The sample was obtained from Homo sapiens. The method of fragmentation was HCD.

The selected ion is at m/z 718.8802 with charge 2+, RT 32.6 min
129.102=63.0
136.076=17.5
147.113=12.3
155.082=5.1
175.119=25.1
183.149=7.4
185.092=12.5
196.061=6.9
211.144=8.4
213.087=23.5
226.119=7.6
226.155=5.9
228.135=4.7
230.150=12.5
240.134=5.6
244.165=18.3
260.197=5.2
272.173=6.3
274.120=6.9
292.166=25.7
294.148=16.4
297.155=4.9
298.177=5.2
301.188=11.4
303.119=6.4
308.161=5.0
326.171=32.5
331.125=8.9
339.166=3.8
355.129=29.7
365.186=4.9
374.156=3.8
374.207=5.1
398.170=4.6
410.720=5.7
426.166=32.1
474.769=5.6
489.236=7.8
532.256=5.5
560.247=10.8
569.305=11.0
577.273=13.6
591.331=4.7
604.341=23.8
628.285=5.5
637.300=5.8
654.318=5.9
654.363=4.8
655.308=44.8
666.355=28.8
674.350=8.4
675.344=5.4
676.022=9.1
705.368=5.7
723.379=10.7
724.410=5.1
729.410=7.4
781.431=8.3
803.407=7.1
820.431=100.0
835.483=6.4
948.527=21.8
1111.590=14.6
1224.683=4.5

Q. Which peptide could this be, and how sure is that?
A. DPIYKPGPPNNPK [high]

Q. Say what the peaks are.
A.
y1-18	129.102
Imm-Y	136.076
y1	147.113
internal PG	155.082
internal PI-28	183.149
a2	185.092
internal PI	211.144
b2	213.087
y2-18	226.155
y2	244.165
internal YK	292.166
a3	298.177
b3-18	308.161
b3	326.171
internal PIY	374.207
y8(2+)	410.720
y9(2+)	474.769
b4	489.236
y5	569.305
internal PGPPNN	577.273
y6	666.355
y7	723.379
y8-17	803.407
y8	820.431
y9	948.527
y10	1111.590
y11	1224.683

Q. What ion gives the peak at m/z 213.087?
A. m/z 213.087 corresponds to b2, i.e. the first 2 residues (DP), charge 1+.